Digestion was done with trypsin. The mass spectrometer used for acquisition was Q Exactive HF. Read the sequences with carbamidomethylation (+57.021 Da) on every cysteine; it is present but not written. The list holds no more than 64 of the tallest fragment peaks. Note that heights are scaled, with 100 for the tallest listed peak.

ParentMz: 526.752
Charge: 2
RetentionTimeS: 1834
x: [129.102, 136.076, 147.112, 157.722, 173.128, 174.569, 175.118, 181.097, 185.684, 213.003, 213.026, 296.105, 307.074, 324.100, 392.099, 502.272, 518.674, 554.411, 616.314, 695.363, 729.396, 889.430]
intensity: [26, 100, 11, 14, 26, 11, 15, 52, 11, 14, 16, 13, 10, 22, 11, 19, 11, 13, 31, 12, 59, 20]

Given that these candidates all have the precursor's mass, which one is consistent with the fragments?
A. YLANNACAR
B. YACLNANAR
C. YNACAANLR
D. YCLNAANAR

YCLNAANAR, listed as D. Matched b and y ions by option: 2 for A, 2 for B, 2 for C and 6 for D.

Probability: 99%
Ion assignments:
136.076: immonium Y
729.396: y7+
616.314: y6+
324.100: b2+
889.430: y8+
502.272: y5+
175.118: y1+
296.105: a2+